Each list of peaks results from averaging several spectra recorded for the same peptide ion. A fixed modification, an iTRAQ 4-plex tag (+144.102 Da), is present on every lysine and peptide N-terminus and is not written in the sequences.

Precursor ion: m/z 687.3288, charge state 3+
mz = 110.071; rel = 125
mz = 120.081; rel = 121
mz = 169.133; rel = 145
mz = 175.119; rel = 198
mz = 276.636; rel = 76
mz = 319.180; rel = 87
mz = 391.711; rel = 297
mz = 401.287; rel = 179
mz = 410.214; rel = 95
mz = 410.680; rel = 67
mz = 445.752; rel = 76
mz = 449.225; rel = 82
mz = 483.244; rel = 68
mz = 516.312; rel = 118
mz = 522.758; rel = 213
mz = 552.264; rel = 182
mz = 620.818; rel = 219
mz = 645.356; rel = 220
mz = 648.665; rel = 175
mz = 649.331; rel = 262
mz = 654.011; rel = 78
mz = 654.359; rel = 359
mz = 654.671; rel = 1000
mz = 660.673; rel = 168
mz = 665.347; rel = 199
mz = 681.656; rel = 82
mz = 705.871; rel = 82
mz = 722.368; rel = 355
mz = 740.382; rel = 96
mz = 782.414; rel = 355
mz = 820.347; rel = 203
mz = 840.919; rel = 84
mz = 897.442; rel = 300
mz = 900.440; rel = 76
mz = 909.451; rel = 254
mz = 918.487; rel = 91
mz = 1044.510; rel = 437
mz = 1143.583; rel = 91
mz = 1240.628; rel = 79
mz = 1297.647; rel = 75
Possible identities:
1. HSNS[Phospho]LGPVFDHEDLLR [95%]
2. HS[Phospho]NSLGPVFDHEDLLR [5%]
The fragments leave the site open.
PTMs: phosphorylation on S4
Formula: C84[13C]3H135N25[15N]O30P
Intensity explained: 81%
Backbone bonds with an ion: 12 of 15
Organism: Mus musculus
Order not fixed by the main ion series: H1-N3
Assigned peaks under the best match:
654.671	parent-98^3
1044.510	y8
722.368	b6-98
782.414	y6
897.442	y7
391.711	y6^2
649.331	y11^2
645.356	y5
620.818	y10^2
522.758	y8^2
820.347	b6
665.347	b5-98
175.119	y1
552.264	b4-98
401.287	y3
110.071	H immonium
120.081	F immonium
516.312	y4
740.382	y13-98^2
410.214	b7-98^2
918.487	b8-98
1143.583	y9
840.919	y15-98^2
705.871	y12^2
449.225	y7^2
681.656	parent-17^3
1240.628	y10
276.636	b4-98^2
1297.647	y11
483.244	b3
410.680	b6^2

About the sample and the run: The sample was prepared from Mus musculus. Fragmentation | HCD.